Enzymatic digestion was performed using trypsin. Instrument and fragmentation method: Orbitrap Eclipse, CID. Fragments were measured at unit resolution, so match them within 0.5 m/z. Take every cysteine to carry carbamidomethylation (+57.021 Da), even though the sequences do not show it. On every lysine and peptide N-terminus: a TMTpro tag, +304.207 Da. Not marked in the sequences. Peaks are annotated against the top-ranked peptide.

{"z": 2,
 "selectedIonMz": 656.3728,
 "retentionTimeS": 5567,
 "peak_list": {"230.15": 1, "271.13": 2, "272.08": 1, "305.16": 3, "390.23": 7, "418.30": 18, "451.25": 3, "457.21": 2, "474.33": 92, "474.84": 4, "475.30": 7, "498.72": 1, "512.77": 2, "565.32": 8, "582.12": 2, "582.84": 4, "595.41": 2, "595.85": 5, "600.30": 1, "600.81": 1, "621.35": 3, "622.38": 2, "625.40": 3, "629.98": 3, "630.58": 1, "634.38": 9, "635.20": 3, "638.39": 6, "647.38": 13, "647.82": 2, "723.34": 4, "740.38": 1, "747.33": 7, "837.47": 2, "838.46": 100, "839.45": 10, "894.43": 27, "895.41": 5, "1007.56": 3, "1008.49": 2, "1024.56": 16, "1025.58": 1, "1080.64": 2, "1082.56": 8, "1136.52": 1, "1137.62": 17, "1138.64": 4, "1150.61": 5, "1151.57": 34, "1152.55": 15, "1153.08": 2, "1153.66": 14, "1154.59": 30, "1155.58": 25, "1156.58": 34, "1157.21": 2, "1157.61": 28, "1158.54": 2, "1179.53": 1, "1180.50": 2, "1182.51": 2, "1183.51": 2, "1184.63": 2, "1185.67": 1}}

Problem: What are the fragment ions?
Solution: 474.33 y3 | 747.33 y6 | 894.43 y7 | 418.30 b1 | 565.32 b2 | 723.34 b4 | 838.46 b5 | 1024.56 b6 | 1137.62 b7 | 271.13 y2-NH3 | 457.21 y3-NH3 | 1007.56 b6-NH3 | 390.23 a1 | 647.38 parent-H2O^2 | 839.45 b5 13C | 895.41 y7 13C | 1008.49 b6-NH3 13C | 1025.58 b6 13C | 1138.64 b7 13C

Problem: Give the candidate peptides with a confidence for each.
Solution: LFGTDWLR
How sure: very high, 99%